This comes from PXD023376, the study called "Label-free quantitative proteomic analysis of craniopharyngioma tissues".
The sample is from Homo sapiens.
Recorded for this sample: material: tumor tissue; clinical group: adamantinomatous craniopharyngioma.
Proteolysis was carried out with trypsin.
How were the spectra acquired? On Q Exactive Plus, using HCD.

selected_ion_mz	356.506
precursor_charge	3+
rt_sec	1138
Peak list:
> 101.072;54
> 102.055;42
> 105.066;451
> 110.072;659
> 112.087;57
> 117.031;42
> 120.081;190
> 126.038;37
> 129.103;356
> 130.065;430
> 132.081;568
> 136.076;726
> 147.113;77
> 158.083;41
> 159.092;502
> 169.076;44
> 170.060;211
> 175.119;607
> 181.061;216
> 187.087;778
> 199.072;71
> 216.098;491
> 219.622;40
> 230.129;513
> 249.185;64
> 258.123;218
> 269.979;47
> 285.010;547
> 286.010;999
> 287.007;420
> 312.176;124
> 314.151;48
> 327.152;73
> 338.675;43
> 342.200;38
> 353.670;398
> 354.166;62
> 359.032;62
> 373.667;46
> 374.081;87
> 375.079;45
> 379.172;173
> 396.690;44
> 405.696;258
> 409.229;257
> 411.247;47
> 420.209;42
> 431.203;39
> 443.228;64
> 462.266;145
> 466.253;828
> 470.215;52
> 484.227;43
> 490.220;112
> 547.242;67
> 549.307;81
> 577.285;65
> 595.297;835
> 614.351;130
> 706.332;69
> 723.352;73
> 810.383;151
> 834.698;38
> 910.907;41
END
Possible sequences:
#1 AWSQEGPHR, 0.99
Formula: C46H66N16O14
Bond coverage: 7 of 8
From protein: Laminin subunit alpha-5 (LAMA5, O15230)
Location: 3446-3454
Explained peaks: 175.12 = y1 | 312.18 = y2 | 409.23 = y3 | 466.25 = y4 | 595.30 = y5 | 723.35 = y6 | 810.38 = y7 | 405.70 = y7(2+) | 258.12 = b2 | 577.29 = y5-H2O | 706.33 = y6-NH3 | 353.67 = y6-NH3(2+) | 396.69 = y7-H2O(2+) | 490.22 = y8-NH3(2+) | 230.13 = a2 | 216.10 = internal SQ | 101.07 = Q immonium | 102.06 = E immonium | 110.07 = H immonium | 112.09 = R-NH3 immonium | 159.09 = W immonium